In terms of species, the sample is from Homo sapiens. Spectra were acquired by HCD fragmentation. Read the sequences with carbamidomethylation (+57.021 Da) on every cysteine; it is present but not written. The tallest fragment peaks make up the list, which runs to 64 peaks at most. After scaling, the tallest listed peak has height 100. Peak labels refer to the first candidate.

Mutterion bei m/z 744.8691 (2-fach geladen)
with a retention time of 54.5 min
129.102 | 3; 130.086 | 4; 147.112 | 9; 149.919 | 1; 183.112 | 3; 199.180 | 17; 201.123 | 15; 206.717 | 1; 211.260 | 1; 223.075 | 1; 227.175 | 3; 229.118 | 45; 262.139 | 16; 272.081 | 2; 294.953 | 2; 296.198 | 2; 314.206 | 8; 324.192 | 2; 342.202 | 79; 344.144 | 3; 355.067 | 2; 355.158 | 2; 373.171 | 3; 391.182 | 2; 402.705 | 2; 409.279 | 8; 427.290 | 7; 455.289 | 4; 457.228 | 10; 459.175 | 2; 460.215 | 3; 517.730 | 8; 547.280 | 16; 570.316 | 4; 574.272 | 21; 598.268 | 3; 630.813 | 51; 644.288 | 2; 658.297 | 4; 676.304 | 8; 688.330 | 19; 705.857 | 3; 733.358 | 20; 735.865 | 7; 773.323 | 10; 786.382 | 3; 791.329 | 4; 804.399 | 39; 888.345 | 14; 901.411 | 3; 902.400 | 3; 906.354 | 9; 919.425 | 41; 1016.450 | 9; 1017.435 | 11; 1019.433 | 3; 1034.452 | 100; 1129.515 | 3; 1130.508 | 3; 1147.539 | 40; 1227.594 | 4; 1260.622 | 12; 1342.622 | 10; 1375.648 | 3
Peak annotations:
147.112 y1 +K
262.139 y2 +D
391.182 y3 +E
547.280 y4 +R
733.358 y5 +W
804.399 y6 +A
402.705 y6++
919.425 y7 +D
460.215 y7++
1034.452 y8 +D
517.730 y8++
1147.539 y9 +I
574.272 y9++
1260.622 y10 +L
630.813 y10++
1375.648 y11 +D
688.330 y11++
229.118 b2 +LD
342.202 b3 +L
455.289 b4 +I
570.316 b5 +D
1227.594 b10
1342.622 b11 +D
129.102 y1-H2O
130.086 y1-NH3
373.171 y3-H2O
786.382 y6-H2O
901.411 y7-H2O
902.400 y7-NH3
1016.450 y8-H2O
1017.435 y8-NH3
1129.515 y9-H2O
1130.508 y9-NH3
324.192 b3-H2O
201.123 a2
314.206 a3
427.290 a4
735.865 precursor-H2O++
199.180 int(LI-CO)
227.175 int(LI)
344.144 int(IDD)
457.228 int(DLID)
Peptide candidates:
  LDLIDDAWREDK (99%)
Intensity explained: 89%
Bonds covered: 11 of 11
From protein: Anaphase-promoting complex subunit 13 (ANAPC13, Q9BS18)
Position in protein: 12-23
Observed mass: 1487.724 Da